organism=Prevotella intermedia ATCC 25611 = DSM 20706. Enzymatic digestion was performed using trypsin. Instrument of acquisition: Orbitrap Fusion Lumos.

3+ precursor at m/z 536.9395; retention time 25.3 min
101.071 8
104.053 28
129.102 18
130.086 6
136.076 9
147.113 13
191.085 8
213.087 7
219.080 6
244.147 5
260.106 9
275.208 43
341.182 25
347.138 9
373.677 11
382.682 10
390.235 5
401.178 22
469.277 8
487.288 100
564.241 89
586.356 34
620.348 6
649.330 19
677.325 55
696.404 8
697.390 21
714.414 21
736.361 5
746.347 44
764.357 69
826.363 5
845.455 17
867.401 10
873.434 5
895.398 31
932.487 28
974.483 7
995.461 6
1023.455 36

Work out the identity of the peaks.
147.113 -> y1; 275.208 -> y2; 390.235 -> y3; 487.288 -> y4; 244.147 -> y4²⁺; 586.356 -> y5; 714.414 -> y6; 845.455 -> y7; 932.487 -> y8; 401.178 -> b3; 564.241 -> b4; 677.325 -> b5; 764.357 -> b6; 382.682 -> b6²⁺; 895.398 -> b7; 1023.455 -> b8; 129.102 -> y1-H2O; 130.086 -> y1-NH3; 469.277 -> y4-H2O; 696.404 -> y6-H2O; 697.390 -> y6-NH3; 746.347 -> b6-H2O; 373.677 -> b6-H2O²⁺; 649.330 -> a5; 736.361 -> a6; 867.401 -> a7; 995.461 -> a8; 191.085 -> SM-CO internal; 213.087 -> PD internal; 219.080 -> SM internal; 260.106 -> MQ internal; 341.182 -> PDK internal; 347.138 -> SMQ internal; 101.071 -> immonium Q; 104.053 -> immonium M; 136.076 -> immonium Y

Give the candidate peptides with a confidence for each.
RDEYISMQVPDKK
Estimated probability: 99%
Lower-ranked matches: none close

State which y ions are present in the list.
y1, y2, y3, y4, y5, y6, y7 and y8.

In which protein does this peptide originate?
Transglycosylase (CTM59_02325, A0A2M8TM29), residues 505 to 517 (other genes whose proteins hold it: 13).

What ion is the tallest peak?
m/z 487.288 is due to y4, that is, the last 4 residues (PDKK), charge 1+.

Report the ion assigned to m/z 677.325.
Ion: b5. m/z: 677.325. Corresponds to the first 5 residues (RDEYI), charge 1+.